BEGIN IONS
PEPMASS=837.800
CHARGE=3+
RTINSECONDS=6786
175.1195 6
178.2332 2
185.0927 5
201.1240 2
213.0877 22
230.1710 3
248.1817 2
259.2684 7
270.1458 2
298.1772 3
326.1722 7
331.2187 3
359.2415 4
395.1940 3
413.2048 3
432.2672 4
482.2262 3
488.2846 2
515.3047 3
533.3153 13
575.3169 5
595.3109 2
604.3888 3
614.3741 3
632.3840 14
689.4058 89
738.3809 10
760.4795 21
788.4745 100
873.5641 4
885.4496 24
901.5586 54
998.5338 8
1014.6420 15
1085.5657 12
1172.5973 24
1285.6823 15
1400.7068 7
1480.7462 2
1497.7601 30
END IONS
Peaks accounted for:
m/z 175.1195: y1
m/z 359.2415: y3
m/z 488.2846: y4
m/z 575.3169: y5
m/z 738.3809: y6
m/z 885.4496: y7
m/z 998.5338: y8
m/z 1085.5657: y9
m/z 1172.5973: y10
m/z 1285.6823: y11
m/z 1400.7068: y12
m/z 1497.7601: y13
m/z 331.2187: b1
m/z 432.2672: b2
m/z 533.3153: b3
m/z 632.3840: b4
m/z 689.4058: b5
m/z 788.4745: b6
m/z 901.5586: b7
m/z 1014.6420: b8
m/z 1480.7462: y13-NH3
m/z 515.3047: b3-H2O
m/z 614.3741: b4-H2O
m/z 604.3888: a4
m/z 760.4795: a6
m/z 873.5641: a7
m/z 185.0927: PD-CO internal
m/z 201.1240: TV internal
m/z 213.0877: PD internal
m/z 326.1722: IPD internal
m/z 413.2048: PDIS internal
m/z 230.1710: whole tag
Best hit: (+229.16)-TTTVGVIIPDISSIFYSELAR
ID confidence: 99%
Chemical formula: C112[13C]4H188N25[15N]O35 | Calculated monoisotopic mass: 2510.3835 Da | Bonds covered: 19 of 20 | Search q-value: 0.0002 | Protein match: Catabolite control protein A (ccpA, P25144) | Taxon: Bacillus subtilis

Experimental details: Organism: Bacillus subtilis PY79. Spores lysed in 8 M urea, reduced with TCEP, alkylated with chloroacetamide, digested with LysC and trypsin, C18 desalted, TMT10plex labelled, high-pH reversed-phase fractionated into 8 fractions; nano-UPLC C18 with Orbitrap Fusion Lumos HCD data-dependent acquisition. Conditions of this sample: strain: PY79; material: mature spores; extract: high pH reversed-phase peptide fraction; fraction: 7. Protease: trypsin.